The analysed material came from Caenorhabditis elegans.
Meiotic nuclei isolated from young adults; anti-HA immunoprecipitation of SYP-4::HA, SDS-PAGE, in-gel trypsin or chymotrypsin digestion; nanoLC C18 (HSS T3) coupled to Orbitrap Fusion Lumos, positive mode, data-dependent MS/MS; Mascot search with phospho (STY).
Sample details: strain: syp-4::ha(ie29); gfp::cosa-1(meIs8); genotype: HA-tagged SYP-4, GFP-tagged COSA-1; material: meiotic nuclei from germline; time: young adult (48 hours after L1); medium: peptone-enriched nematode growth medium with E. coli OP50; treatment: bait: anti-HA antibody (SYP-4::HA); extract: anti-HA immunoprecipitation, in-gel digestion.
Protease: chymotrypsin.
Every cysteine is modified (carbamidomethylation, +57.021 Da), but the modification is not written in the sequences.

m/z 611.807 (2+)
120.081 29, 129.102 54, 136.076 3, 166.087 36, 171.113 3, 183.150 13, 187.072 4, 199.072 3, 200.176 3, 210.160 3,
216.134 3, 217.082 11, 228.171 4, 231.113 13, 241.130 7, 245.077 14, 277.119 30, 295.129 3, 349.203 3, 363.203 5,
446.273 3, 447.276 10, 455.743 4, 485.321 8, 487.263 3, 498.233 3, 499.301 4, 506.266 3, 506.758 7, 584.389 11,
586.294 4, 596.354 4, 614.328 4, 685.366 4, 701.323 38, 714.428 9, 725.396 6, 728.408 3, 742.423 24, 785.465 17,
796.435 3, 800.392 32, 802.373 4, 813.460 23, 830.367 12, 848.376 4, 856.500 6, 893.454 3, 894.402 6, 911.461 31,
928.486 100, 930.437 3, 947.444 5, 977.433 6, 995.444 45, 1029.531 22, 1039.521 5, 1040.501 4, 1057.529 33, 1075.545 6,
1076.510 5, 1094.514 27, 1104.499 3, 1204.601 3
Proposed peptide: KVTRQEADEF
Estimated probability: 99%
Mods: none
Molecular formula: C52H83N15O19
Theoretical neutral mass: 1221.5990 Da
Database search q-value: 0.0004
From protein: 3-ketoacyl-CoA thiolase, mitochondrial (acaa-2, O45552)
Location: 172-181
Neutral mass: 1221.599 Da
Labelled peaks: 166.09 -> y(1), 295.13 -> y(2), 894.40 -> y(7), 995.44 -> y(8), 1094.51 -> y(9), 228.17 -> b(2), 485.32 -> b(4), 742.42 -> b(6), 813.46 -> b(7), 928.49 -> b(8), 1057.53 -> b(9), 277.12 -> y(2)-H2O, 977.43 -> y(8)-H2O, 1076.51 -> y(9)-H2O, 210.16 -> b(2)-H2O, 596.35 -> b(5)-NH3, 725.40 -> b(6)-NH3, 363.20 -> b(6)-NH3^2, 796.44 -> b(7)-NH3, 911.46 -> b(8)-NH3, 455.74 -> b(8)-H2O^2, 1039.52 -> b(9)-H2O, 1040.50 -> b(9)-NH3, 200.18 -> a(2), 714.43 -> a(6), 785.47 -> a(7), 1029.53 -> a(9), 187.07 -> int(AD), 217.08 -> int(DE-CO), 245.08 -> int(DE), 120.08 -> immonium F